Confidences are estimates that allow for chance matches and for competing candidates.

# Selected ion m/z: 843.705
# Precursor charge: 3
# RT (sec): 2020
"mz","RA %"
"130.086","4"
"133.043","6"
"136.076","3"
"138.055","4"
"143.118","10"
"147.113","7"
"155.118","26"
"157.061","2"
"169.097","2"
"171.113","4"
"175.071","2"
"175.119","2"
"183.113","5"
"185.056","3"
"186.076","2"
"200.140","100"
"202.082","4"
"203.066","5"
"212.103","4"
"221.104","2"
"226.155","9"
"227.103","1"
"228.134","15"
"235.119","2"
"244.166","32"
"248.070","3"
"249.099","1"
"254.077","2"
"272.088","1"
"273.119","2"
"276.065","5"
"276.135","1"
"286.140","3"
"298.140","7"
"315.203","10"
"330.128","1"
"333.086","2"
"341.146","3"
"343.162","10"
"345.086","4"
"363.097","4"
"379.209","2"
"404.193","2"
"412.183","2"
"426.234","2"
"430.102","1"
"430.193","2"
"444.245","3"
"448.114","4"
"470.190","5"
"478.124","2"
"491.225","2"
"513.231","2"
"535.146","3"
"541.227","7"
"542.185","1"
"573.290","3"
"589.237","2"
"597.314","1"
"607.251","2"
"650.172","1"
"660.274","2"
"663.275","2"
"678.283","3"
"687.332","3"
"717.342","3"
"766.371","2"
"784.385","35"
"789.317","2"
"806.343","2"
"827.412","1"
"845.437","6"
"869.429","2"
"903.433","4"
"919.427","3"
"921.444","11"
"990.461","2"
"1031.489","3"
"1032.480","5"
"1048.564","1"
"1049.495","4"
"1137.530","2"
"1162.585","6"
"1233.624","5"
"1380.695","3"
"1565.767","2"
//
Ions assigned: 130.086 (y1-NH3) | 133.043 (Imm-C(cam)) | 147.113 (y1) | 169.097 (internal-AP) | 175.071 (internal-DS-CO) | 185.056 (internal-DS-H2O) | 200.140 (a2) | 202.082 (internal-SGG) | 203.066 (internal-DS) | 212.103 (internal-PN) | 226.155 (y2-H2O) | 228.134 (b2) | 235.119 (internal-HP) | 244.166 (y2) | 248.070 (internal-SC[Carbamidomethyl]) | 273.119 (internal-SGGA) | 276.065 (internal-C[Carbamidomethyl]D) | 276.135 (internal-GAF) | 298.140 (internal-EAP) | 315.203 (y3) | 330.128 (internal-EEA) | 333.086 (internal-C[Carbamidomethyl]DG) | 341.146 (internal-PNE) | 343.162 (b3) | 345.086 (internal-DSC[Carbamidomethyl]-H2O) | 363.097 (internal-DSC[Carbamidomethyl]) | 379.209 (internal-IQH) | 412.183 (b4-H2O) | 426.234 (y4-H2O) | 430.193 (b4) | 444.245 (y4) | 448.114 (internal-C[Carbamidomethyl]DGD) | 470.190 (internal-PNEE) | 478.124 (internal-DSC[Carbamidomethyl]D) | 541.227 (internal-PNEEA) | 573.290 (y5) | 687.332 (y6) | 766.371 (y7-H2O) | 784.385 (y7) | 903.433 (y8-H2O) | 921.444 (y8) | 1031.489 (y9-H2O) | 1032.480 (y9-NH3) | 1049.495 (y9) | 1162.585 (y10) | 1233.624 (y11) | 1380.695 (y12) | 1565.767 (y15)
Sequence: [Carbamidomethyl]-GIDSC[Carbamidomethyl]DGDSGGAFAIQHPNEEAPK, 75%

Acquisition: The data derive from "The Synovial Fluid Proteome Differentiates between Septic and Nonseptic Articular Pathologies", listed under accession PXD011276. Biological source: Equus caballus. Sample details: material: synovial fluid; health: osteoarthritis; extract: ProteoMiner low-abundance protein enrichment, on-bead tryptic digest. Proteins were proteolysed with trypsin. Recorded on Q Exactive.